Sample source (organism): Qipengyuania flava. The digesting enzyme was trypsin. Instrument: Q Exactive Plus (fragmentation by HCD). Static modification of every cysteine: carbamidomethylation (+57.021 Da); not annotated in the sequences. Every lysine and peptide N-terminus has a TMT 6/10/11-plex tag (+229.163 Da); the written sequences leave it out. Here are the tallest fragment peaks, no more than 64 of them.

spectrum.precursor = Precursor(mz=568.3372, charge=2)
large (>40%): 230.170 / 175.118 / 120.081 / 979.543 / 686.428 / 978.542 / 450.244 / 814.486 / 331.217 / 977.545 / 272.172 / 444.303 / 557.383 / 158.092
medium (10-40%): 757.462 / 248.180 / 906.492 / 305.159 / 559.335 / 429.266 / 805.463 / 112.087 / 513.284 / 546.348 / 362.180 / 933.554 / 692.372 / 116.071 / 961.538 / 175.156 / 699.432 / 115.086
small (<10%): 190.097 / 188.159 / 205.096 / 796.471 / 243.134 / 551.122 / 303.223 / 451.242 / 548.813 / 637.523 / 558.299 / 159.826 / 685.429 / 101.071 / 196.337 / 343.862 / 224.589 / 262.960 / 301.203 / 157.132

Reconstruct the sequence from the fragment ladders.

The precursor appears at m/z 568.3372 with charge 2+; its neutral mass is 1134.660 Da.

y series from the C-terminal end, starting value H2O + H+ (19.018):
y1 175.118: +156.100 = R
y? 450.244: +275.126 = a gap consistent with F + Q
y? 692.372: +242.128 = a gap consistent with E + L/I
y? 805.463: +113.091 = L/I
Remainder from the last y ion to MH+: 330.20 = T with the terminal +229.16

Reading the b ions from the N-terminus, with a proton (1.007) as the start:
b1 331.217: +330.210 = T with the terminal +229.16
b2 444.303: +113.086 = L/I
b3 557.383: +113.080 = L/I
b4 686.428: +129.045 = E
b5 757.462: +71.034 = A
b6 814.486: +57.024 = G
The whole peptide (MH+ - H2O) lies 303.17 above the last b ion, matching a gap consistent with F + R

The complement of y 175.118 lies 147.07 from b 814.486: F

We match the spectrum to TLLEAGFR, calculated mass 1134.660 Da. The steps do not tell L from I, so the letters chosen there are not shown by the ladders.

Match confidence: almost certain, 99%
Labelled peaks: 112.087 = immonium R-NH3; 120.081 = immonium F; 158.092 = y1-NH3; 175.118 = y1; 205.096 = internal-GF; 230.170 = intact tag; 243.134 = internal-LE; 303.223 = a1; 305.159 = y2-NH3; 331.217 = b1; 362.180 = y3-NH3; 444.303 = b2; 450.244 = y4; 557.383 = b3; 559.335 = parent-H2O 2+; 686.428 = b4; 692.372 = y6; 757.462 = b5; 796.471 = b6-H2O; 805.463 = y7; 814.486 = b6